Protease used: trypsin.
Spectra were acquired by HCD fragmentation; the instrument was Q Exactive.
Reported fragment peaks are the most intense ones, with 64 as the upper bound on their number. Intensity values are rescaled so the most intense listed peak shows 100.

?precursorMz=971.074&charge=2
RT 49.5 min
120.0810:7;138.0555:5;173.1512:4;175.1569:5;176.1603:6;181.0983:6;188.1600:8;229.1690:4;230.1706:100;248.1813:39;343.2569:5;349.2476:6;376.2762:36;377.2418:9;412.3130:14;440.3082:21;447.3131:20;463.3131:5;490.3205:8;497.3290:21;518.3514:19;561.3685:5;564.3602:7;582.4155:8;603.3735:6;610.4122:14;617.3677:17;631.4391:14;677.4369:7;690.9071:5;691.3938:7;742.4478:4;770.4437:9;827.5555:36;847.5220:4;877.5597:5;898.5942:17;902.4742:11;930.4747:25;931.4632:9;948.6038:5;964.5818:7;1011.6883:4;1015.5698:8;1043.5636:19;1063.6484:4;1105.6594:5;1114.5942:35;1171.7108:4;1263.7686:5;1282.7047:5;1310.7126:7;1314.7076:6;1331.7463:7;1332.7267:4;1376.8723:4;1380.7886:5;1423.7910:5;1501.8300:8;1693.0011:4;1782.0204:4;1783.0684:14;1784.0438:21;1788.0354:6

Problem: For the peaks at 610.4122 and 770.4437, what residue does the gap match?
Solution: The gap equals 160.0315 and corresponds to cysteine (C) with carbamidomethylation, which has a residue mass of 160.0306.

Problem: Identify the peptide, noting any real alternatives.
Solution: [TMT6plex]-PIGLC[Carbamidomethyl]C[Carbamidomethyl]IAPVLAAK[TMT6plex] - 99%

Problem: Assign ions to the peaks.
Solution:
376.2762 y1
447.3131 y2
518.3514 y3
631.4391 y4
827.5555 y6
898.5942 y7
1011.6883 y8
1171.7108 y9
1331.7463 y10
1501.8300 y12
440.3082 b2
497.3290 b3
610.4122 b4
770.4437 b5
930.4747 b6
1043.5636 b7
1114.5942 b8
1310.7126 b10
1423.7910 b11
1314.7076 y10-NH3
412.3130 a2
582.4155 a4
742.4478 a5
902.4742 a6
1015.5698 a7
230.1706 cleaved tag

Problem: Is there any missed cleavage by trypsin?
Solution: Zero missed sites.

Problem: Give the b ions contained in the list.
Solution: b2, b3, b4, b5, b6, b7, b8, b10 and b11.